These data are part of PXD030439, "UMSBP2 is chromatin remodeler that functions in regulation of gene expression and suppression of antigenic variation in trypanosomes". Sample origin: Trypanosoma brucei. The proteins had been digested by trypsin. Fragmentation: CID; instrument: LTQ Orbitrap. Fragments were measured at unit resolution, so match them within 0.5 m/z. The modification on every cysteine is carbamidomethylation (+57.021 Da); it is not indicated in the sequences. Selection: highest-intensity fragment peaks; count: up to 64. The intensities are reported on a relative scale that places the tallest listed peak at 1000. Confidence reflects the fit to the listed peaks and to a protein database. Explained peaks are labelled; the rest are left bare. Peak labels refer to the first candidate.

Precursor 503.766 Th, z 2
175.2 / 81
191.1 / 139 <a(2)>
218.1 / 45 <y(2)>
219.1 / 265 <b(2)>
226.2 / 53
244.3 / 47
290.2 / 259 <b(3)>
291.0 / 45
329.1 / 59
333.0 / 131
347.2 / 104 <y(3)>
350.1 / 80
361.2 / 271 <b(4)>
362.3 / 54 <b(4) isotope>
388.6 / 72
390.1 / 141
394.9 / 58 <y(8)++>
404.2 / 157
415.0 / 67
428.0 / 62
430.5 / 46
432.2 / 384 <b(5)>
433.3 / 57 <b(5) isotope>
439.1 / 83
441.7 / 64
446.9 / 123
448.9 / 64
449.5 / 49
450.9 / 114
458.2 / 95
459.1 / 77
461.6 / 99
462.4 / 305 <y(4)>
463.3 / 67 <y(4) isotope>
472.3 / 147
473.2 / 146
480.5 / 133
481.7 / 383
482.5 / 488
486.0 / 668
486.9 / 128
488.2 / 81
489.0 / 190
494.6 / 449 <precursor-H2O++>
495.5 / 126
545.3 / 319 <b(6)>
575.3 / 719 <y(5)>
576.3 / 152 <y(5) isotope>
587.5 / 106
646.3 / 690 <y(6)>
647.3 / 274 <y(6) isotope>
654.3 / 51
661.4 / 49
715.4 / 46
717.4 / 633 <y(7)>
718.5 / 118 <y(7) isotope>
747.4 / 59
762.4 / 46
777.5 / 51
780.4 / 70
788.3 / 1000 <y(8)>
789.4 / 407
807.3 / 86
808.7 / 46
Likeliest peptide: FAAAALDEAK
Certainty: high, 99%
Calculated mass: 1005.5131 Da
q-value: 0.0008
Source protein: aspartate carbamoyltransferase (Tb05.6E7.770, Q57U84)
Order not shown by the fragments: F1-A2, A9-K10